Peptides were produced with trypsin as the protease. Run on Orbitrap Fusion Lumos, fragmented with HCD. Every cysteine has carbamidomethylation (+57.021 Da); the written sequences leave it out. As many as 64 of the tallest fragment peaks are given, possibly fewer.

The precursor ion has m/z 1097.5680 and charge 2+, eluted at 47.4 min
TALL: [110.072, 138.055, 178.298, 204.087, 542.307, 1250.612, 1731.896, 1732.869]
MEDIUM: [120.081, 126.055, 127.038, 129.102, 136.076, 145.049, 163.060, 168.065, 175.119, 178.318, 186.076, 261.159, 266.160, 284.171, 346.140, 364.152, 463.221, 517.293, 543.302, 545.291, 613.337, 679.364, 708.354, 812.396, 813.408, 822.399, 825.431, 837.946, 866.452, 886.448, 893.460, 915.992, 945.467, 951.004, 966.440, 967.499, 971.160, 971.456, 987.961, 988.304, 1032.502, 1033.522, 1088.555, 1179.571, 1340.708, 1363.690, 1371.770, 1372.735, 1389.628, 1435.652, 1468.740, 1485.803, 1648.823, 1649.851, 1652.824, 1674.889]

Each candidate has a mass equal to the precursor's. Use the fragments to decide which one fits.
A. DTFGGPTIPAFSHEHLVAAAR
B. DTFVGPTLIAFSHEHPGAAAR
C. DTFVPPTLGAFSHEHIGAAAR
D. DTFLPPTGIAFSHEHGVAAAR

DTFVGPTLIAFSHEHPGAAAR (B). Matched b and y fragment ions: 4 for A, 16 for B, 6 for C and 3 for D.

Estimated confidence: 90%
Peaks accounted for: immonium H (110.072); immonium F (120.081); y1 (175.119); b3-18 (346.140); b3 (364.152); b4 (463.221); y6 (542.307); y7 (679.364); b8-18 (813.408); y16^2+ (837.946); y17^2+ (866.452); y18^2+ (915.992); y9 (945.467); y10 (1032.502); p-18^2+ (1088.555); y11 (1179.571); y12 (1250.612); y13 (1363.690); b15 (1652.824); y16 (1674.889); y17 (1731.896)